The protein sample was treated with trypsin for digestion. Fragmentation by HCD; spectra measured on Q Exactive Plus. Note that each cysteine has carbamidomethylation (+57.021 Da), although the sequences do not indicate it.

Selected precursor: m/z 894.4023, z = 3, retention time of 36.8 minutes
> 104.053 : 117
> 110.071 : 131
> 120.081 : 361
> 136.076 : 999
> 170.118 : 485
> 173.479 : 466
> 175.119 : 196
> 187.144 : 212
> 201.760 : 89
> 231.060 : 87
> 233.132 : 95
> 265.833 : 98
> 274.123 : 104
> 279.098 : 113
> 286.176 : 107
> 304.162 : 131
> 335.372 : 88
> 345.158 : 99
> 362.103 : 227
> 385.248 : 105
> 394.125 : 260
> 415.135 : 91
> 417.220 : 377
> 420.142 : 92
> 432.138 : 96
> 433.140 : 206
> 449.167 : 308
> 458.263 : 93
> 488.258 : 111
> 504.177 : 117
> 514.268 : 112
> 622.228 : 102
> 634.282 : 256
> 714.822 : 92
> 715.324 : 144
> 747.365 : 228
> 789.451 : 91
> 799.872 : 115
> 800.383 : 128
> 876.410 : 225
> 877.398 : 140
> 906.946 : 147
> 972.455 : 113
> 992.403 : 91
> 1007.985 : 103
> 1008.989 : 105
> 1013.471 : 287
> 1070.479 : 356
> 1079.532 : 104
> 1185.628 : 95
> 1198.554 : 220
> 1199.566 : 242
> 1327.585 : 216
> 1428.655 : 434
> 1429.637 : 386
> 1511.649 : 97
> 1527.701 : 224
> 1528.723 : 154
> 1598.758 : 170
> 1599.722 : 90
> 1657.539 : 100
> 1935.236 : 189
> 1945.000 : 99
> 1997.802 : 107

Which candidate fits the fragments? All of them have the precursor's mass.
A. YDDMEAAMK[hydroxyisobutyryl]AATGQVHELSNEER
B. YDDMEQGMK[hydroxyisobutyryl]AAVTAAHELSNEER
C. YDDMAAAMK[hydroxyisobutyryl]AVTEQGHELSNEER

Candidate C. Matches among the b and y ions: 9 for A, 9 for B and 20 for C.

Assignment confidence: fairly high
Fragment assignments: 104.053 -> immonium M, 110.071 -> immonium H, 136.076 -> immonium Y, 175.119 -> y(1), 231.060 -> int. DD, 274.123 -> y(4)^2, 279.098 -> b(2), 286.176 -> int. K[hydroxyisobutyryl]A, 304.162 -> y(2), 345.158 -> int. MAAA, 362.103 -> int. DDM, 385.248 -> int. K[hydroxyisobutyryl]AV, 394.125 -> b(3), 417.220 -> int. AMK[hydroxyisobutyryl], 433.140 -> int. DDMA, 488.258 -> int. AAMK[hydroxyisobutyryl], 634.282 -> y(5), 714.822 -> y(12)^2, 715.324 -> y(12)^2 M+1, 747.365 -> y(6), 799.872 -> y(14)^2, 876.410 -> y(7), 906.946 -> y(15)^2, 972.455 -> y(16)^2, 1007.985 -> y(17)^2, 1013.471 -> y(8), 1070.479 -> y(9), 1198.554 -> y(10), 1199.566 -> y(10) M+1, 1327.585 -> y(11), 1428.655 -> y(12), 1527.701 -> y(13), 1598.758 -> y(14)